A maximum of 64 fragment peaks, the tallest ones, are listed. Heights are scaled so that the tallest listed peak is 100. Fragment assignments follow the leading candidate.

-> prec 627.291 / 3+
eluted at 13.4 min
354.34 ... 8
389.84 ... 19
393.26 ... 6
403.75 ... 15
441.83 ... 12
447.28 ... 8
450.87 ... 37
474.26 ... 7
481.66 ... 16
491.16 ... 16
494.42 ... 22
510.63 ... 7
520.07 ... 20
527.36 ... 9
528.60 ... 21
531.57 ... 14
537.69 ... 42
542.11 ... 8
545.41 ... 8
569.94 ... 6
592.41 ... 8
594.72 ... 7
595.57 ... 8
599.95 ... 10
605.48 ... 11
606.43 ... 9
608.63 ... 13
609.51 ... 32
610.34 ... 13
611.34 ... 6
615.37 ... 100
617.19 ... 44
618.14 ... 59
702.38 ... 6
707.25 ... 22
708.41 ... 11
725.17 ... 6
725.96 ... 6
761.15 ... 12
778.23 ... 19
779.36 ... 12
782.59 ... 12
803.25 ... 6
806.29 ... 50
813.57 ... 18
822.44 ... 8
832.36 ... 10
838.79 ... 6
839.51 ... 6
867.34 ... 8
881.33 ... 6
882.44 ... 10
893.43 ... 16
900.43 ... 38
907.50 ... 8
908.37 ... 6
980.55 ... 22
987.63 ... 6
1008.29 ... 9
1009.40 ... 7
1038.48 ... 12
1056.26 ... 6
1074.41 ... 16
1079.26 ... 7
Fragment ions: y6 = 702.38; y7 +T = 803.25; y8 +P = 900.43; y8 2+ = 450.87; y9 +S = 987.63; y9 2+ = 494.42; y10 +S = 1074.41; y10 2+ = 537.69; y15 2+ = 822.44; b6 = 707.25; b6 2+ = 354.34; b7 +V = 806.29; b7 2+ = 403.75; b8 +S = 893.43; b8 2+ = 447.28; b9 +S = 980.55; b9 2+ = 491.16; b16 2+ = 867.34; b6 13C = 708.41
ID: VHPM(ox)EPVSSPTM(ox)STGYK
Est. probability: 99%
Next best: none
PTMs: oxidation on M4 and oxidation on M12
Elemental formula: C80H126N20O28S2
Matched intensity: 36%
Bond coverage: 8 of 16
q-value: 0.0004
Measured neutral mass: 1878.851 Da
Residues the ladder does not order: V1-H2, P3-P6, M12-Y16

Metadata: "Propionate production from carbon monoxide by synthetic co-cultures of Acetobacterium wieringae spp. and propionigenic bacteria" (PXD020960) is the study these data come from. The study's record names Acetobacterium wieringae and Anaerotignum neopropionicum DSM 3847. Sample details: strain: Acetobacterium wieringae strain JM + Anaerotignum neopropionicum DSM 3847; material: cell pellet; treatment: carbon monoxide with 20 mM acetate; medium: basal medium with 1 mM formate, 0.1 g/L yeast extract, 20 mM acetate, CO/N2/CO2 (50:30:20) headspace; time: day 4; extract: SDS lysate, in-gel trypsin digest; fraction: gel slice 2. Protein cleavage by trypsin. The measurements used LTQ Orbitrap as the mass spectrometer and CID for fragmentation. Fragments were measured at unit resolution, so match them within 0.5 m/z.